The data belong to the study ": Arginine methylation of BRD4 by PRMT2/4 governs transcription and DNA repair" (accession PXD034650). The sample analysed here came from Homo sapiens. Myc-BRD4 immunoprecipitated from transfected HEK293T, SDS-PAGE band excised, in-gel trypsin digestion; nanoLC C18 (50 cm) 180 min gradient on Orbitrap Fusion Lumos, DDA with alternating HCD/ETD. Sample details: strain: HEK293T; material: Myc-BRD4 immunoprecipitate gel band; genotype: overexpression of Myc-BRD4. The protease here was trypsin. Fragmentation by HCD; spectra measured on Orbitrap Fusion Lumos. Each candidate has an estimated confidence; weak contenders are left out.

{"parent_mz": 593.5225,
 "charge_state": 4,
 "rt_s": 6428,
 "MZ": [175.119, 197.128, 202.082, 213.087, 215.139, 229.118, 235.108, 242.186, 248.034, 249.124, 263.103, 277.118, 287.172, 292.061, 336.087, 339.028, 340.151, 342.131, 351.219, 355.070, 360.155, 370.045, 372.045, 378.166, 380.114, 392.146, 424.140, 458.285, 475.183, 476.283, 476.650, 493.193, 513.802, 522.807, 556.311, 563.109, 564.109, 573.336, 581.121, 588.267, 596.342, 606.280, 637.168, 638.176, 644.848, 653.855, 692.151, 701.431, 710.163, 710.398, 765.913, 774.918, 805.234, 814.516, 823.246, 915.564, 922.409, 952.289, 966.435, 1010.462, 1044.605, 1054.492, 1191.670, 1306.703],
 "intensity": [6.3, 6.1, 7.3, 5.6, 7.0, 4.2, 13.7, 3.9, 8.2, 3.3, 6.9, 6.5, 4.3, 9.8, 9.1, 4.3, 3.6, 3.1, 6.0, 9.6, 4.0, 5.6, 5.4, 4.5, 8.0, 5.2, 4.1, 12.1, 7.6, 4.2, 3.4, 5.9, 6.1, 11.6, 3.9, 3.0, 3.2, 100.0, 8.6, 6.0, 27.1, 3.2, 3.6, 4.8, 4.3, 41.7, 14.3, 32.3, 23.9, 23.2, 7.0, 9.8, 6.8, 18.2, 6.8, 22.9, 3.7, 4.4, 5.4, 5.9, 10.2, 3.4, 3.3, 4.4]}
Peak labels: 175.119 (y1), 197.128 (int(TL-H2O)), 202.082 (b2), 215.139 (int(TL)), 229.118 (int(ID)), 235.108 (int(DF-CO)), 242.186 (int(LK)), 249.124 (int(FE-CO)), 263.103 (int(DF)), 277.118 (int(FE)), 287.172 (y5(2+)), 351.219 (y6(2+)), 360.155 (int(FET-H2O)), 378.166 (int(FET)), 392.146 (int(DFE)), 458.285 (y8(2+)), 476.283 (y4), 493.193 (int(DFET)), 513.802 (y9-H2O(2+)), 522.807 (y9(2+)), 556.311 (y5-NH3), 563.109 (b5-H2O), 573.336 (y5), 581.121 (b5), 596.342 (y10(2+)), 637.168 (int(PD(fe)EIE)), 644.848 (y11-H2O(2+)), 653.855 (y11(2+)), 692.151 (b6-H2O), 701.431 (y6), 710.163 (b6), 710.398 (y12(2+)), 765.913 (y13-H2O(2+)), 774.918 (y13(2+)), 805.234 (b7-H2O), 814.516 (y7), 823.246 (b7), 915.564 (y8), 952.289 (b8), 1044.605 (y9), 1191.670 (y10), 1306.703 (y11)
Matches:
#1 NSNPDEIEIDFETLKPSTLR, carrying an iron(III) ion in place of three protons (+52.911 Da) at an undetermined site (fairly confident)
Protein match: Bromodomain-containing protein 4 (BRD4, O60885)
Residues: 646-665
Taxon: Homo sapiens
Measured neutral mass: 2370.061 Da